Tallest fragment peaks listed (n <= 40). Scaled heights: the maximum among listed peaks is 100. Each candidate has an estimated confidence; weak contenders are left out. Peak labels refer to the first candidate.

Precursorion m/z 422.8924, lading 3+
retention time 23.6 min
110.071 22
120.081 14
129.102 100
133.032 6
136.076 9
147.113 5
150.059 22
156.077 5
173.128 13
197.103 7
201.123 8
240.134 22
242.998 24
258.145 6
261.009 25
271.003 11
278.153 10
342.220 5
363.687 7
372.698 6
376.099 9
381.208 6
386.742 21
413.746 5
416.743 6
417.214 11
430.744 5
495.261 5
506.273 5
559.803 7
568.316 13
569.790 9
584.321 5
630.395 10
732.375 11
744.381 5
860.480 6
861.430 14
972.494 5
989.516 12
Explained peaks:
150.059	y1
120.081	imm F
989.516	b8
417.214	precursor-NH3^3
278.153	y2
569.790	y9^2
860.480	b7
381.208	b6^2
372.698	b6-NH3^2
495.261	b8^2
744.381	b6-NH3
972.494	b8-NH3
506.273	y4
430.744	b7^2
Sequence: KNRNFTVEKM 99%
Modifications: none; Chemical formula: C54H91N17O16S; Monoisotopic mass: 1265.6550 Da; Mass error: +0.3 ppm; Backbone bonds with an ion: 5 of 9; From protein: Vinculin (VCL, P18206); Position in protein: 228-237; Organism: Homo sapiens; Order not fixed by the main ion series: N2-T6

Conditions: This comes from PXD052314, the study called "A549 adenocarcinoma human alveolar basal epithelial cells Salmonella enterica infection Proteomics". Species in the dataset: Escherichia coli and Homo sapiens. Sample conditions: strain: A549; material: cells. Digestion enzyme: none used. Tandem mass spectra were obtained on Orbitrap Exploris 480 by means of HCD fragmentation.